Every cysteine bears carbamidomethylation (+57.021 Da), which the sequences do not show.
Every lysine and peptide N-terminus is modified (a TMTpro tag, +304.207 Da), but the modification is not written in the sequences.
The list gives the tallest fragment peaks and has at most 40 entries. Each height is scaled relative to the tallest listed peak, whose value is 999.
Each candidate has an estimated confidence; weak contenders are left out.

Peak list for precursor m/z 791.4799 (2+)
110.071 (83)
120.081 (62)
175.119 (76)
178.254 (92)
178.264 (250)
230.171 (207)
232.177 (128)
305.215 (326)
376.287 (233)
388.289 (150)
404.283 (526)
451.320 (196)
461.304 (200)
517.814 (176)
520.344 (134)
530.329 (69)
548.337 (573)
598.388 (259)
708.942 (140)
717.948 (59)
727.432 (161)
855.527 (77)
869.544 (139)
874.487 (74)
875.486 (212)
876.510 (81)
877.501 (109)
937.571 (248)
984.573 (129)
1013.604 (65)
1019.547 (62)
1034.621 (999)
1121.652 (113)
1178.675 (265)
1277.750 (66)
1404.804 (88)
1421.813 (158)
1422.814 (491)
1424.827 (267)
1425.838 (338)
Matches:
* VGSPPLEKF (high, 99%)
Modified residues: only the fixed ones; Chemical formula: C62[13C]14H122N12[15N]4O19; Monoisotopic mass: 1580.9423 Da; Share of listed intensity explained: 60%; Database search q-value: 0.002; Source protein: Trifunctional enzyme subunit beta, mitochondrial (Hadhb, Q99JY0); Location: 410-418; Species: Mus musculus; Termini: one end was not made by the enzyme; Order taken from the database: P5-L6
Ion assignments: 120.081 imm. F, 305.215 tag ion, 376.287 a1, 404.283 b1, 461.304 b2, 517.814 y6 2+, 520.344 a3, 530.329 b3-H2O, 548.337 b3, 598.388 y2, 708.942 b8 2+, 727.432 y3, 855.527 b6, 869.544 int(PPLEK), 937.571 y5, 984.573 b7, 1034.621 y6, 1121.652 y7, 1178.675 y8

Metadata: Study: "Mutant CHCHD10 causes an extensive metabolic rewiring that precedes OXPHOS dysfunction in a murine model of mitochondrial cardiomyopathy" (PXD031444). Sample from Mus musculus. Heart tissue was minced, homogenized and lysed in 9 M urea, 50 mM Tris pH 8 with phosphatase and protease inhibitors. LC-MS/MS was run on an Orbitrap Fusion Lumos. Experimental condition: material: heart. The peptides come from proteins digested with trypsin. Instrument = Orbitrap Fusion Lumos; fragmentation = HCD.